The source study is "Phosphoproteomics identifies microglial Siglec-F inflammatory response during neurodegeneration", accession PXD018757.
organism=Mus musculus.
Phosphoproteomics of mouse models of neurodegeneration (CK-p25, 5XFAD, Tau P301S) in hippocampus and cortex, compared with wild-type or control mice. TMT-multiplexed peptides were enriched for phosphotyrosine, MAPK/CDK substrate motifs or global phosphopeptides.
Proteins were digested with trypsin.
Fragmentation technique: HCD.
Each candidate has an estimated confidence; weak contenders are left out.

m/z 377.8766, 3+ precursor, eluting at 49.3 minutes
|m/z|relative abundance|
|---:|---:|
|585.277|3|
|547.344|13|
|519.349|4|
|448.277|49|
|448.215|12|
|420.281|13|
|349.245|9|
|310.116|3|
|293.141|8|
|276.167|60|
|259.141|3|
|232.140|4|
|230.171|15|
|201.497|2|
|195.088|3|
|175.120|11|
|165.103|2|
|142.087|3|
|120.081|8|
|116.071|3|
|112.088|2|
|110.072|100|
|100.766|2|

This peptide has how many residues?
Peptide length = 8 residues.

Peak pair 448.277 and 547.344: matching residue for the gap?
A gap of 99.067 fits valine (V), residue mass 99.068.

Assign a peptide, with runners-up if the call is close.
- [TMT6plex]-FAVHGDTR [confident, 99%]

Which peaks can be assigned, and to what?
Imm-H (110.07); y2 (276.17); b2 (448.28); cleaved tag (230.17); a2 (420.28); b3 (547.34); y4 (448.22); y1 (175.12); a1 (349.25); Imm-F (120.08); y5²⁺ (293.14); a3 (519.35); y5 (585.28); int(HGD) (310.12); int(HG) (195.09); y2-NH3 (259.14); Imm-R-NH3 (112.09)

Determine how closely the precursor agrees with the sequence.
The computed m/z is 377.8751; the error is therefore +3.9 ppm.

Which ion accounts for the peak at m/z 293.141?
m/z 293.141 is identified as y5²⁺, representing the last 5 residues (HGDTR), charge 2+.